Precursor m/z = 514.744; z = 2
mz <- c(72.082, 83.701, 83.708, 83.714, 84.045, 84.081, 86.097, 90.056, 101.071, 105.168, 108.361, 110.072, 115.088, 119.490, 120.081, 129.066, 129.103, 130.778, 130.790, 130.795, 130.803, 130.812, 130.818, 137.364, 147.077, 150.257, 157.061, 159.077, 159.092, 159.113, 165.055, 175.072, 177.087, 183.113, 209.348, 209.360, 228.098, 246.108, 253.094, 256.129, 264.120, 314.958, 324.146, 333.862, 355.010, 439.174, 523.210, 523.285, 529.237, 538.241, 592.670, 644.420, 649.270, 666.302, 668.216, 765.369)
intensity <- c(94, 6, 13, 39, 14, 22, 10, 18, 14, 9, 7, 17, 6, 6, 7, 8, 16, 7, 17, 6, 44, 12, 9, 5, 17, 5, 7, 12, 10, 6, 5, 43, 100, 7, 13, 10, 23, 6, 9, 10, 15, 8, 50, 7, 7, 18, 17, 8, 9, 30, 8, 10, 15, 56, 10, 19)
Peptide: WHDVQVSSA
Conf.: near certain
Modified residues: none
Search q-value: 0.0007
Protein's organism: Homo sapiens
Order not fixed by the main ion series: W1-H2
Explained peaks: {"y1": 90.056, "y2": 177.087, "y3": 264.120, "b2": 324.146, "b3": 439.174, "b4": 538.241, "b5": 666.302, "b6": 765.369, "y2-H2O": 159.077, "y3-H2O": 246.108, "b5-NH3": 649.270, "int. SS-CO": 147.077, "int. SS-H2O": 157.061, "int. SS": 175.072, "int. HD": 253.094, "imm V": 72.082, "imm Q-NH3": 84.045, "imm Q": 101.071, "imm H": 110.072, "imm W": 159.092}

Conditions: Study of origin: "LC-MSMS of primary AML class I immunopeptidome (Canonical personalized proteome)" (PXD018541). The analysed material came from Homo sapiens. Conditions of this sample: material: leukemic blasts; clinical group: acute myeloid leukemia; extract: MHC class I peptides. The peptides were measured without protease digestion. Analysis was carried out on Q Exactive HF.